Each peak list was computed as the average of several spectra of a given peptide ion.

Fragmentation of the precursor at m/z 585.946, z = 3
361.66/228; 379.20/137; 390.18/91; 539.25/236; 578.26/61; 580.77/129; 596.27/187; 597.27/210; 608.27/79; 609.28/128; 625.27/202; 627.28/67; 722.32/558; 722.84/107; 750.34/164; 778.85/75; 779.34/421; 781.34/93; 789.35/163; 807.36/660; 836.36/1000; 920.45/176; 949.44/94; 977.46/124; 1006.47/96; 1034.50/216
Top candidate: AQGGPGAGPGGLGGPMDFGR [99%]
Elemental formula: C74H114N24O24S | Monoisotopic mass: 1754.8159 Da
Explained peaks:
361.66/228 y6 2+; 379.20/137 y3; 390.18/91 y7 2+; 539.25/236 b7; 578.26/61 b8-H2O; 580.77/129 y12 2+; 596.27/187 b8; 597.27/210 n/a; 608.27/79 n/a; 609.28/128 y13 2+; 625.27/202 y5; 627.28/67 n/a; 722.32/558 y6; 722.84/107 n/a; 750.34/164 b10; 778.85/75 y18 2+; 779.34/421 y7; 781.34/93 n/a; 789.35/163 b11-H2O; 807.36/660 b11; 836.36/1000 y8; 920.45/176 b12; 949.44/94 y9; 977.46/124 b13; 1006.47/96 y10; 1034.50/216 b14

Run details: Biological source: Zea mays. Note that fragmentation was by CID.